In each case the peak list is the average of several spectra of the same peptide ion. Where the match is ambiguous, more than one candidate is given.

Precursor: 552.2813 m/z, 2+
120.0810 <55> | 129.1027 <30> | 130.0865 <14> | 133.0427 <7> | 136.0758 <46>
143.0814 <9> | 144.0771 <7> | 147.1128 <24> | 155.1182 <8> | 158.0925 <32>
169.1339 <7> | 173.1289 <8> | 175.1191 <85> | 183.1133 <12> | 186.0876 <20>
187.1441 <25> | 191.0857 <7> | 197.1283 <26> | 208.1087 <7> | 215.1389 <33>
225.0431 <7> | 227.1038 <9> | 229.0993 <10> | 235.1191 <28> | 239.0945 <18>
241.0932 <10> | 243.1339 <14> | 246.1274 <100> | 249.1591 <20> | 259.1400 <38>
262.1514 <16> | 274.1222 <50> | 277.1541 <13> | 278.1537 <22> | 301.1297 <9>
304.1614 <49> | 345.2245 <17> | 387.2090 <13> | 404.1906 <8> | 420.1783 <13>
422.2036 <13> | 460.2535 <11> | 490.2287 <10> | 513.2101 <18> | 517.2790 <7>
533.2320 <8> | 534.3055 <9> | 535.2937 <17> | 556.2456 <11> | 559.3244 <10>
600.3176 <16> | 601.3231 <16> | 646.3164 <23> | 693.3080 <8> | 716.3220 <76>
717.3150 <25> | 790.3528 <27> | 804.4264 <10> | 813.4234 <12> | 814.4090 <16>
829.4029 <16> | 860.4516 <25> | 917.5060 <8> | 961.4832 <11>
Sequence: LTVPHYDMK
Estimated confidence: 99%
Competing matches: none found
Molecular formula: C50H78N12O14S | Order not fixed by the main ion series: L1-T2, Y6-D7
Fragment matches: imm(Y) (136.0758); b2 (215.1389); y1-H2O (129.1027); y6 (790.3528); b2-H2O (197.1283); a2 (187.1441); y1 (147.1128); y2 (278.1537); y1-NH3 (130.0865); y4 (556.2456); y5 (693.3080)

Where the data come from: The analysed material came from Escherichia coli. The method of fragmentation was HCD.